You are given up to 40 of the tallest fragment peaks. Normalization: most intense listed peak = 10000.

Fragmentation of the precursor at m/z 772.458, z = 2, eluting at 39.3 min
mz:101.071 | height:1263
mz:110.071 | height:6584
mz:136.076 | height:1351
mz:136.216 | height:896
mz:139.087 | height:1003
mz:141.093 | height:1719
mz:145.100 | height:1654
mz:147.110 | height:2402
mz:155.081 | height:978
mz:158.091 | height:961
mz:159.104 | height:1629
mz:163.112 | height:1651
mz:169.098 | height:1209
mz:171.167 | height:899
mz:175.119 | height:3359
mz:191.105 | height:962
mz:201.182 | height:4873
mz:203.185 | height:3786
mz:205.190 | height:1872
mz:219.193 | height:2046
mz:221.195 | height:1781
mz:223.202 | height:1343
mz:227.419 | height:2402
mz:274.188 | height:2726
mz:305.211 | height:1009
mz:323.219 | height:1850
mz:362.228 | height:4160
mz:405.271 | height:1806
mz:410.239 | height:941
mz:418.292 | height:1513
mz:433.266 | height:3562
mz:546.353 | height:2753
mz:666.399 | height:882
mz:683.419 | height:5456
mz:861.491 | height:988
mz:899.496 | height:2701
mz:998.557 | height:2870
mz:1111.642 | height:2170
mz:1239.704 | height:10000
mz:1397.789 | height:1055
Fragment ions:
175.119 → y(1)
274.188 → y(2)
683.419 → y(6)
899.496 → y(8)
998.557 → y(9)
1111.642 → y(10)
362.228 → b(1)
433.266 → b(2)
546.353 → b(3)
861.491 → b(6)
158.091 → y(1)-17
666.399 → y(6)-17
405.271 → a(2)
410.239 → int PAIQ
101.071 → immonium Q
305.211 → whole tag
Peptide call: (+304.21)-GAIVSEPAIQVR (confidence 99%)
PTMs: an iTRAQ 8-plex tag on the N-terminus
Explained intensity: 40%
Neutral mass: 1542.901 Da
Order not shown by the fragments: S5-E6, P7-Q10

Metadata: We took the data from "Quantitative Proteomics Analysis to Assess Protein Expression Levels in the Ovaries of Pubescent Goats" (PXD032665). The sample is from Capra hircus. Sample details: strain: Anhui white goat; material: ovary; itraq mix: prepubertal and pubertal ovaries. Digest: trypsin. Spectra from Q Exactive HF.